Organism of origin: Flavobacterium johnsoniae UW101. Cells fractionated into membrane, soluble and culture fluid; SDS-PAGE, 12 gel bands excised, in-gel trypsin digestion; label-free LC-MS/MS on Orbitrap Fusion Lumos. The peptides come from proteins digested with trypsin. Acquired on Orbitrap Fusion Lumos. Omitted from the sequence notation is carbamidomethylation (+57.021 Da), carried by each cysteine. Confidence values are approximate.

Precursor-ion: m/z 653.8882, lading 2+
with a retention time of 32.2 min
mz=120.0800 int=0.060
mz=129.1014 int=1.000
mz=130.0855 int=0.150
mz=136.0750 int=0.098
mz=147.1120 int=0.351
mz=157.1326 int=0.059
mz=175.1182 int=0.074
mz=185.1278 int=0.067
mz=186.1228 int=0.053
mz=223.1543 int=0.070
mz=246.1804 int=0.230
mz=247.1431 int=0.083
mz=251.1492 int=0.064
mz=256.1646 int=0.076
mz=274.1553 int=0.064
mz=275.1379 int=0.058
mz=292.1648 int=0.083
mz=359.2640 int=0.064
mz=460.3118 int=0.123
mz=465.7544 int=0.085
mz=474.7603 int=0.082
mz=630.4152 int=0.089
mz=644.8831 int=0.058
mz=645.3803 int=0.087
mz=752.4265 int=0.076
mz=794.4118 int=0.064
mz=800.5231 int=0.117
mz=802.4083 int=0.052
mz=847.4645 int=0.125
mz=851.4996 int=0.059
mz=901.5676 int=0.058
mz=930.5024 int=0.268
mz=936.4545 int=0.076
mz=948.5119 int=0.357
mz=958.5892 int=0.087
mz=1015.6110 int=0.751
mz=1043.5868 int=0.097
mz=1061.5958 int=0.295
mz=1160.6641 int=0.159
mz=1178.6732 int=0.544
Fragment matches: 129.10 = y1-H2O, 130.09 = y1-NH3, 136.08 = Y immonium, 147.11 = y1, 246.18 = y2, 274.16 = b2-H2O, 275.14 = b2-NH3, 292.16 = b2, 359.26 = y3, 460.31 = y4, 465.75 = b10-H2O++, 474.76 = b10++, 630.42 = y6, 644.88 = parent-H2O++, 645.38 = parent-NH3++, 800.52 = y8, 847.46 = b9, 901.57 = y9, 930.50 = b10-H2O, 948.51 = b10, 958.59 = y10, 1015.61 = y11, 1043.59 = b11-H2O, 1061.60 = b11, 1160.66 = b12, 1178.67 = y12
What it could be:
1) KYGGTGLGLTIVK: almost certain
Formula: C60H103N15O17
Calculated monoisotopic mass: 1305.7656 Da
Mass error: -2.9 ppm
Matched intensity: 85%
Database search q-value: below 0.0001
Protein match: histidine kinase (Fjoh_0229, A5FNE5)
Location: 544-556